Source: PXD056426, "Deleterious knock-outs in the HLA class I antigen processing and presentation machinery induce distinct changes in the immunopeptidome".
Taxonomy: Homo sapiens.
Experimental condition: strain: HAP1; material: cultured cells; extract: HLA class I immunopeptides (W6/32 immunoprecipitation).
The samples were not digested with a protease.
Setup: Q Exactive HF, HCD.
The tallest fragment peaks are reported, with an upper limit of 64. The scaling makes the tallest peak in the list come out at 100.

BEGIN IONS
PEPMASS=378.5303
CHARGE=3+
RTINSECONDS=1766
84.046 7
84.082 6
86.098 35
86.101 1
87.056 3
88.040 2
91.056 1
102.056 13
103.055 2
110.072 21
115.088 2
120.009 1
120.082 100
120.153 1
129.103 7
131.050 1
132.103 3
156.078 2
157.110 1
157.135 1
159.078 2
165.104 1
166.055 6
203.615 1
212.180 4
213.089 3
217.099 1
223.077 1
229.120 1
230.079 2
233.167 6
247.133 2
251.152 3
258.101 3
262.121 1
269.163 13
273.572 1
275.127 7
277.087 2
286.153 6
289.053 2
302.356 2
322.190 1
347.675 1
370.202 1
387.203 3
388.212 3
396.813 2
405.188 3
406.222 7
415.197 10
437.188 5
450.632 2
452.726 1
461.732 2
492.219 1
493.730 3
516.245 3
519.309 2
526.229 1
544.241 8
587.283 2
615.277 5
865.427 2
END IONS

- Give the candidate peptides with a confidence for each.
  REEEAIHHL
Certainty: 0.99

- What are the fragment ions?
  {"imm. L/I": 86.098, "imm. H": 110.072, "y2": 269.163, "imm. E": 102.056, "b3": 415.197, "b4": 544.241, "y3": 406.222, "imm. E-H2O": 84.046, "b2": 286.153, "b5": 615.277, "y2-H2O": 251.152, "y1": 132.103, "a3": 387.203, "a4": 516.245, "y3-H2O": 388.212, "y4": 519.309, "b7": 865.427, "a5": 587.283, "y3(2+)": 203.615, "internal AIH": 322.190, "b4-H2O": 526.229}

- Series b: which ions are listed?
  b2, b3, b4, b5 and b7.

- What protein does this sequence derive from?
  Protocadherin gamma-A10 (PCDHGA10, Q9Y5H3), residues 206 to 214.

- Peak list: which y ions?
  y1, y2, y3 and y4.

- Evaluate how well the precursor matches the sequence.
  Theoretical m/z 378.5281; mass error +5.8 ppm.